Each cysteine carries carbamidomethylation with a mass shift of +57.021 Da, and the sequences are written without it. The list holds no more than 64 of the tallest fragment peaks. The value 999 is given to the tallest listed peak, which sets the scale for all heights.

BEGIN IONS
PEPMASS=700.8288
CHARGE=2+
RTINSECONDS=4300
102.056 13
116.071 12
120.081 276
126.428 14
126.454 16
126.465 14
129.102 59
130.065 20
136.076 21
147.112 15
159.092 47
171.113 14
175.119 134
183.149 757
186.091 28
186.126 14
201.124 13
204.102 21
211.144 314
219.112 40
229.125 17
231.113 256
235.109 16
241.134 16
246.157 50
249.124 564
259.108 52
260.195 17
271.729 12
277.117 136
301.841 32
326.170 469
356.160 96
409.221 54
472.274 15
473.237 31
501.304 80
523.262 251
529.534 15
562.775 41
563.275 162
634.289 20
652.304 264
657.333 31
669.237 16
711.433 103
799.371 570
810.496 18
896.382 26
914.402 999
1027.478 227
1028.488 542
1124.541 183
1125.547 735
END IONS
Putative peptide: EFPLDFENYAR (secure)
PTMs: none
Formula: C65H89N15O20
Calculated monoisotopic mass: 1399.6408 Da
Bonds covered: 9 of 10
From protein: beta-glucosidase (SMACR_02293, A0A8S8ZHS7)
Location: 139-149
Protein's organism: Sordaria macrospora
Observed mass: 1399.643 Da
Stretches of unproven order: E1-F2
Interpreted peaks:
914.402 y7
183.149 int. PL-CO
799.371 y6
249.124 a2
326.170 int. PLD
211.144 int. PL
120.081 immonium F
652.304 y5
523.262 y4
1027.478 y8
1124.541 y9
277.117 b2
175.119 y1
356.160 b3-H2O
409.221 y3
259.108 b2-H2O
246.157 y2
562.775 y9²⁺
473.237 int. FPLD
896.382 y7-H2O
136.076 immonium Y
634.289 y5-H2O
235.109 int. YA
102.056 a1

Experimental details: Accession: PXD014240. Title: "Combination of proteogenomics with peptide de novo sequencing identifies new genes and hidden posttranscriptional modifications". Sample source (organism): Sordaria macrospora. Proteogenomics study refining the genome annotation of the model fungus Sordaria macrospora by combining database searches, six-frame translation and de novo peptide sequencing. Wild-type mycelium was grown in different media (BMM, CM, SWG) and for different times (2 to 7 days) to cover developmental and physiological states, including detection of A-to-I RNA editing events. Sample conditions: strain: R19027 (wild type); genotype: wild type; genome: PRJNA391581; material: mycelium; time: 7 days; medium: BMM liquid medium; method: trypsin digestion, pH 8. Protease: trypsin.